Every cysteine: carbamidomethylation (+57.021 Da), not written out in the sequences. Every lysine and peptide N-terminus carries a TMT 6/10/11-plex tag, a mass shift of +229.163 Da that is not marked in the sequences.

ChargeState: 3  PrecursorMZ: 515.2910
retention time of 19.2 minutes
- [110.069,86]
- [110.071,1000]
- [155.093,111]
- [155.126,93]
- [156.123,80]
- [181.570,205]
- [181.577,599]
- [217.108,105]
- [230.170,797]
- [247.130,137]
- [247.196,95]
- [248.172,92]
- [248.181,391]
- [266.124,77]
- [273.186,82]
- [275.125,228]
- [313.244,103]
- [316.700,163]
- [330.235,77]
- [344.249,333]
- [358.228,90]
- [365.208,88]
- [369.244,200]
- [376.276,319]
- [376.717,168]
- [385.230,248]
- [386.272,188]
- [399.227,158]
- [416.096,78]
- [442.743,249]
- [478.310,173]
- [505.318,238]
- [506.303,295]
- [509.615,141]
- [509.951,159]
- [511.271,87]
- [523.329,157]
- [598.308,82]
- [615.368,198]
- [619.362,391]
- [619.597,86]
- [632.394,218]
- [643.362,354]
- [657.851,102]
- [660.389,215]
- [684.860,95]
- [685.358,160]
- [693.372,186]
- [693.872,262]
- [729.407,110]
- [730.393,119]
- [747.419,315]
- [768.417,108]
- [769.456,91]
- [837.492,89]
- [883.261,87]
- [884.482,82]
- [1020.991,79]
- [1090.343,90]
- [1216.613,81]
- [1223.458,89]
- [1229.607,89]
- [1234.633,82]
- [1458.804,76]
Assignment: RHHHQNEK, probability 99%
Mods: only the fixed ones | Calculated mass: 1542.8533 Da | Bond coverage: 7 of 7 | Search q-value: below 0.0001 | Protein: Sodium bicarbonate cotransporter 3 (Slc4a7, Q8BTY2) | Position in protein: 220-227 | Species: Mus musculus | Precursor neutral mass: 1542.851 Da | Order not shown by the fragments: none
Identified fragments:
376.276  y1
505.318  y2
619.362  y3
747.419  y4
884.482  y5
442.743  y5²⁺
511.271  y6²⁺
386.272  b1
523.329  b2
660.389  b3
399.227  b4²⁺
729.407  y4-H2O
730.393  y4-NH3
365.208  y4-H2O²⁺
506.303  b2-NH3
643.362  b3-NH3
632.394  a3
509.615  p-NH3³⁺
110.071  imm. H
230.170  intact tag
509.951  p-NH3³⁺+i

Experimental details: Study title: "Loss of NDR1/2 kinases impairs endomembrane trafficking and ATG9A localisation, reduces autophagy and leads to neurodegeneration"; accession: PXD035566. Origin (species): Mus musculus. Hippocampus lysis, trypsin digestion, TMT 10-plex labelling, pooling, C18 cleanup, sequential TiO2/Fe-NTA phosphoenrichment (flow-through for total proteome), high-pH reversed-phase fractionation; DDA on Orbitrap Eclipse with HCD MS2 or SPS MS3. The sample: strain: C57BL/6J background; material: hippocampus; time: postnatal day 20; extract: total proteome (phospho-enrichment flow-through), high-pH reversed-phase fraction; tmt mix: 5 control and 5 Ndr1/2 double knockout hippocampi; fraction: high-pH fraction 4. The digestion used trypsin. Acquisition: HCD on Orbitrap Eclipse.